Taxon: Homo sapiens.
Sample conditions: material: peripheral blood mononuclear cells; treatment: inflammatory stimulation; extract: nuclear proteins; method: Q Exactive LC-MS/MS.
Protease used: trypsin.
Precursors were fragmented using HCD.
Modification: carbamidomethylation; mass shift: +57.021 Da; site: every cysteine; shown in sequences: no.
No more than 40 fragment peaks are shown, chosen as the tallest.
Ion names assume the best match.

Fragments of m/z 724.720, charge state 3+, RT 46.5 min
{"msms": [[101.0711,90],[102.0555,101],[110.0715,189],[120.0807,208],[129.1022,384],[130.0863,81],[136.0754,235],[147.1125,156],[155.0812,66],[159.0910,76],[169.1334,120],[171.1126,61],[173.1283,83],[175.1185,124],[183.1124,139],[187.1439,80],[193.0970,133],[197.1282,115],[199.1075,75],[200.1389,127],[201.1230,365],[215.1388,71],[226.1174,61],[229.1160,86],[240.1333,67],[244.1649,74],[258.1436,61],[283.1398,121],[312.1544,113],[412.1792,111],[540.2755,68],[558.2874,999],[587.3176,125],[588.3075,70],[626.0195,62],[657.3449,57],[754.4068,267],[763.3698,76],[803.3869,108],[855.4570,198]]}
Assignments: 147.11 y1; 558.29 y5; 754.41 y7; 855.46 y8; 229.12 b2; 129.10 y1-H2O; 130.09 y1-NH3; 258.14 y2-H2O; 540.28 y5-H2O; 312.15 b3-H2O; 102.06 a1; 201.12 a2; 155.08 internal PG; 169.13 internal PV-CO; 171.11 internal TP-CO; 187.14 internal TI-CO; 197.13 internal PV; 199.11 internal TP; 200.14 internal AK; 215.14 internal TI; 283.14 internal PGQ; 412.18 internal PGQE; 101.07 imm. Q
First choice: EVTIAKADTTSTVTPVPGQEK
Probability: 90%
Elemental formula: C93H158N24O35; Calculated monoisotopic mass: 2171.1321 Da; Intensity explained: 67%; Measured neutral mass: 2171.138 Da